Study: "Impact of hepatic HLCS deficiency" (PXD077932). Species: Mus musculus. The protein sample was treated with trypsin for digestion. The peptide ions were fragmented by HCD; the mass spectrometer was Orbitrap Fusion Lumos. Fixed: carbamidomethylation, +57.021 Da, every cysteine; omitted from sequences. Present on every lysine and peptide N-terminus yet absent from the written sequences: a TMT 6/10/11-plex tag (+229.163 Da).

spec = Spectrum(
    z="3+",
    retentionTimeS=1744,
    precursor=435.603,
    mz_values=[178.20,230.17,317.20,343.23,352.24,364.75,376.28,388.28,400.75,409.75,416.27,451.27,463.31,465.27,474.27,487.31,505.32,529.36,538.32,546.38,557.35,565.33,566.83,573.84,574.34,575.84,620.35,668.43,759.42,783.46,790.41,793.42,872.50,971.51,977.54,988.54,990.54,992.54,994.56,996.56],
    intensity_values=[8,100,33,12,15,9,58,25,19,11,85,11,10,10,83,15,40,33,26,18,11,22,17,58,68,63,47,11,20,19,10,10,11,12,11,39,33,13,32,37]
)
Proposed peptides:
  SVLRDEK - 99%
Bond coverage: 6 of 6
Observed mass: 1303.787 Da
Order not shown by the fragments: none
Explained peaks: 230.17 [whole tag], 317.20 [b1], 343.23 [b4^2+], 376.28 [y1], 388.28 [a2], 400.75 [b5^2+], 416.27 [b2], 465.27 [b6^2+], 487.31 [y2-H2O], 505.32 [y2], 529.36 [b3], 620.35 [y3], 668.43 [b4-NH3], 759.42 [y4-NH3], 783.46 [b5-NH3], 872.50 [y5-NH3]